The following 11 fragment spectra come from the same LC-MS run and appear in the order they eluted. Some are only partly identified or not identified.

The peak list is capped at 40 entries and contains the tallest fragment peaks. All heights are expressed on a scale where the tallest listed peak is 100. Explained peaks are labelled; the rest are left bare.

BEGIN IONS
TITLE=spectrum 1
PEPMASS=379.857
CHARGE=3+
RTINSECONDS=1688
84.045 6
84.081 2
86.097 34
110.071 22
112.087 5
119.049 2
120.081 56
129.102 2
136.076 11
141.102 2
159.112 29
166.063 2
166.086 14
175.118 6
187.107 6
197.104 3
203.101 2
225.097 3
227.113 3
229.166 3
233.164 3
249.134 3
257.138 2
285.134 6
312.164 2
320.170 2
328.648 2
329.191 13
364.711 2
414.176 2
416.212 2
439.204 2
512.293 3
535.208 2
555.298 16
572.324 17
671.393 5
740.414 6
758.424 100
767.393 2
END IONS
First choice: no peptide assigned

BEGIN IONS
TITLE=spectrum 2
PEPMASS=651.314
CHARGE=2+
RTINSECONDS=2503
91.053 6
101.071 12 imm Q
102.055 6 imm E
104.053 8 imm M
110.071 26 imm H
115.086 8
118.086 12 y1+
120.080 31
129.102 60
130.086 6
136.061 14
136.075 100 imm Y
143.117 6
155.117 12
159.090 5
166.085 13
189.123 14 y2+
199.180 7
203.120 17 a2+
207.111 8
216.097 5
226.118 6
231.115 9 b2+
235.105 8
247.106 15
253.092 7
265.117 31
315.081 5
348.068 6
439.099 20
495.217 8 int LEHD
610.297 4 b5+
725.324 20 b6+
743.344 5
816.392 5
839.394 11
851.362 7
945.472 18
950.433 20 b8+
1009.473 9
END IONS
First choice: VMLEHDPQYAV (strong, 95%)
Intensity explained: 43% | Source protein: Eukaryotic translation initiation factor 5B (EIF5B, O60841)

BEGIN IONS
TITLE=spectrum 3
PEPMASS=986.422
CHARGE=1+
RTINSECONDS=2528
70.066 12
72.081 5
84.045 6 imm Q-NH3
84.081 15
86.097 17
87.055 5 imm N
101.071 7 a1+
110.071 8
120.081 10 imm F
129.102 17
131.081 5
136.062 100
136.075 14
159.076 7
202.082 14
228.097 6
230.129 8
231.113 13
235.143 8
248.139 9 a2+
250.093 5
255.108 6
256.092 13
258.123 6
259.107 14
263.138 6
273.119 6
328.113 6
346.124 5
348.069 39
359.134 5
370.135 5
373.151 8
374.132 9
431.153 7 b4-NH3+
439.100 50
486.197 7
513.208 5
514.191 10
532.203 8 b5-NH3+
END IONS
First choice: QFDGTNSAF (weak, 60%)

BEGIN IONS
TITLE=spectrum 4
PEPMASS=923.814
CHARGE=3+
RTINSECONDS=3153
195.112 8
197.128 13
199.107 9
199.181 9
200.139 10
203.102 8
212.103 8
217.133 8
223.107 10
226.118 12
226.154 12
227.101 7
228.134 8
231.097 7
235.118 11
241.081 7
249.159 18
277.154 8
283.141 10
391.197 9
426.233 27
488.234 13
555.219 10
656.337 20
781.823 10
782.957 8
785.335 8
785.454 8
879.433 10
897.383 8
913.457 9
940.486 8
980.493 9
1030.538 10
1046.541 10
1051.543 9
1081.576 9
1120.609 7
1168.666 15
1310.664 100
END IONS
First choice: no confident match

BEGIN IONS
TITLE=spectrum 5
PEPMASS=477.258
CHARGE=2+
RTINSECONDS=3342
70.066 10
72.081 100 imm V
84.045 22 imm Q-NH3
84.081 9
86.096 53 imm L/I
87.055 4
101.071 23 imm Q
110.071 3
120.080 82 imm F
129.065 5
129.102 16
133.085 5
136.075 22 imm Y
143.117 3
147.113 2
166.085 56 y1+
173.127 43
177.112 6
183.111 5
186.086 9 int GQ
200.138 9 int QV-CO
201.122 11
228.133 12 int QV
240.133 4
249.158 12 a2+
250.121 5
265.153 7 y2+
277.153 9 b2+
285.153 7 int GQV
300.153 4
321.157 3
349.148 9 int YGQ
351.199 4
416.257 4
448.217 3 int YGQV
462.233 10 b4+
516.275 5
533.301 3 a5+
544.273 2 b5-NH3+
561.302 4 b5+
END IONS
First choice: LYGQVQVF (strong, 85%)
Intensity explained: 75% | Source protein: Polynucleotide 5'-hydroxyl-kinase NOL9 (NOL9, Q5SY16)

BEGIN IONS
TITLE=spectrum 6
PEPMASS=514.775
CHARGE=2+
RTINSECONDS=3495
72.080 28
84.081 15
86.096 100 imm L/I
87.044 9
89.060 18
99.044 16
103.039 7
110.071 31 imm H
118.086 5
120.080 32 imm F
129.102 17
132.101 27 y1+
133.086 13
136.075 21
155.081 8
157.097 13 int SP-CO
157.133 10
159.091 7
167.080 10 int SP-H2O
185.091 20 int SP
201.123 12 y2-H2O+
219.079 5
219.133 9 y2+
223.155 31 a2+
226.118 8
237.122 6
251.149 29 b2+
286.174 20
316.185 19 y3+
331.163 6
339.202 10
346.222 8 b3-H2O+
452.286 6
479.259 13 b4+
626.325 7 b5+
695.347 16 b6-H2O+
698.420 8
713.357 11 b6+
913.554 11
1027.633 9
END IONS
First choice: HILDFSPSL (very strong, 98%)
Intensity explained: 60% | Source protein: Kelch domain-containing protein 3 (KLHDC3, Q9BQ90)

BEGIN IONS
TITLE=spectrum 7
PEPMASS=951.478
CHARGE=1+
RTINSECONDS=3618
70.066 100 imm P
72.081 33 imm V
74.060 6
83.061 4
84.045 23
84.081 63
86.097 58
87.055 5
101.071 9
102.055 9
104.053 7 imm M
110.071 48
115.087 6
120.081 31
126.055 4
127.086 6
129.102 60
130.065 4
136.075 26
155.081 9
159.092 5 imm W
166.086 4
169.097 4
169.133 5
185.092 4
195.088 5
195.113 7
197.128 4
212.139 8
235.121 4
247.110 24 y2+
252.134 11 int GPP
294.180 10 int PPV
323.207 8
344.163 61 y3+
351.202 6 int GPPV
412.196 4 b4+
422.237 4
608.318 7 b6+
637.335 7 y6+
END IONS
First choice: AWGPPVPPM (strong, 85%)
Intensity explained: 39% | Source protein: Gem-associated protein 5 (GEMIN5, Q8TEQ6)

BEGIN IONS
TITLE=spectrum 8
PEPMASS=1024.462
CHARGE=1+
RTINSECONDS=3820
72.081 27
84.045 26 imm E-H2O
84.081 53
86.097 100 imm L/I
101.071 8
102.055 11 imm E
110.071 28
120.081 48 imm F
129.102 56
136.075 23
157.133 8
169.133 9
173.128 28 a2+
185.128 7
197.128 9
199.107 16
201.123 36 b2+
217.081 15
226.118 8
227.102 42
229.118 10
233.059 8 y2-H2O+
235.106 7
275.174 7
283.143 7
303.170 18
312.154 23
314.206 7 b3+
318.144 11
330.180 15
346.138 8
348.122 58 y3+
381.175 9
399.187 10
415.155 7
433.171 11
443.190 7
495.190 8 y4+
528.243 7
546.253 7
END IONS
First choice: SLIDTFPEC (moderate, 80%)

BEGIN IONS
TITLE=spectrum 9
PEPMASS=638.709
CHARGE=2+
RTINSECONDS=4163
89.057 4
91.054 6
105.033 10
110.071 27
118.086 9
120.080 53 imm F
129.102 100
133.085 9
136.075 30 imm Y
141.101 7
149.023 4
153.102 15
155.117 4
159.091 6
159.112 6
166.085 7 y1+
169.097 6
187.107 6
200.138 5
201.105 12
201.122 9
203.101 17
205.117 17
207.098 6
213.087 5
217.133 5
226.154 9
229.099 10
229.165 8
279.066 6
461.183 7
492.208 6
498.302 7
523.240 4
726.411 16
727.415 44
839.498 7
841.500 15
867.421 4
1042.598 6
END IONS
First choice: KYCDCCYCEF (very weak, 35%)

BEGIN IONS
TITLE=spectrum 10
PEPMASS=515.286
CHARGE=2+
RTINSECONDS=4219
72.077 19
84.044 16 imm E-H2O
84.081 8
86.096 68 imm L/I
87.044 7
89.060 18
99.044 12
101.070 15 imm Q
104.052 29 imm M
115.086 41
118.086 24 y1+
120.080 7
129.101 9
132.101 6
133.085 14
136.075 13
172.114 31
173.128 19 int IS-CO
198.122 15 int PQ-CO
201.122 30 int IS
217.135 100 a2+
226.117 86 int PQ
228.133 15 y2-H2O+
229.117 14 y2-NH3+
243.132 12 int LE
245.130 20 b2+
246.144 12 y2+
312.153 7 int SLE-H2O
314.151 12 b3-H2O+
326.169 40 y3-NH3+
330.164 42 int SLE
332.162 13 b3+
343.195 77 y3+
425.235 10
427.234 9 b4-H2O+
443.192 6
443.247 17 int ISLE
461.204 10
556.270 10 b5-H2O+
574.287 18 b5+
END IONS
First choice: MISLEIPQV (strong, 95%)
Intensity explained: 77% | Source protein: GPN-loop GTPase 3 (GPN3, Q9UHW5)

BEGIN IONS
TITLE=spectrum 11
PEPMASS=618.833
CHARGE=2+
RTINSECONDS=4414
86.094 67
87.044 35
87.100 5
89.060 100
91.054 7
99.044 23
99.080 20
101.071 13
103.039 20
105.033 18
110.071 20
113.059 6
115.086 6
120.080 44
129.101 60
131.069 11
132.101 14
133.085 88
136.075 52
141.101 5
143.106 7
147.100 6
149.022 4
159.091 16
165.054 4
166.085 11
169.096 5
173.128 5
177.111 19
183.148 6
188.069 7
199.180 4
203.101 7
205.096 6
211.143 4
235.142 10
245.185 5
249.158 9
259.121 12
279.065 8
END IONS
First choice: no peptide assigned

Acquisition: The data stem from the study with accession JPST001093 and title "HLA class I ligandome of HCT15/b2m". The sample was taken from Homo sapiens. The spectra come from peptides that were not subjected to protease digestion. MS used: Q Exactive.